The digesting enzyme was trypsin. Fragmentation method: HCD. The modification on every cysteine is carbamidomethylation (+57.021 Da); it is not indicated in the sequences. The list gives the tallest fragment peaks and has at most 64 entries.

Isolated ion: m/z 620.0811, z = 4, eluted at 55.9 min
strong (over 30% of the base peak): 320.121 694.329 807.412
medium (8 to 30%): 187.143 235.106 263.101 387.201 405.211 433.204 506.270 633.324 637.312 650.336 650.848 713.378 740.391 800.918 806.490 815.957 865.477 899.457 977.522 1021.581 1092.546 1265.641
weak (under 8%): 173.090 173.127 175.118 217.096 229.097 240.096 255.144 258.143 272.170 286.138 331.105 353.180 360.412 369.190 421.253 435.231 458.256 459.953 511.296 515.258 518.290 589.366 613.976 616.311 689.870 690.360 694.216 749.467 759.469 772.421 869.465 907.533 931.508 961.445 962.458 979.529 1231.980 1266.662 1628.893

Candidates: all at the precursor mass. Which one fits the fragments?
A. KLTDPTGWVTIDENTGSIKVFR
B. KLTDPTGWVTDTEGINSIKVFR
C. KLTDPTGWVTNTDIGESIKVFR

A fits best. b and y ions with a match: 14 for A, 8 for B and 8 for C.

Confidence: 99%
Peak identities:
m/z 806.49: y_7
m/z 633.32: y_11++
m/z 713.38: b_7
m/z 899.46: b_8
m/z 740.39: y_13++
m/z 1265.64: y_11
m/z 1021.58: y_9
m/z 458.26: b_4
m/z 907.53: y_8
m/z 175.12: y_1
m/z 749.47: y_6
m/z 421.25: y_3
m/z 689.87: y_12++
m/z 511.30: y_9++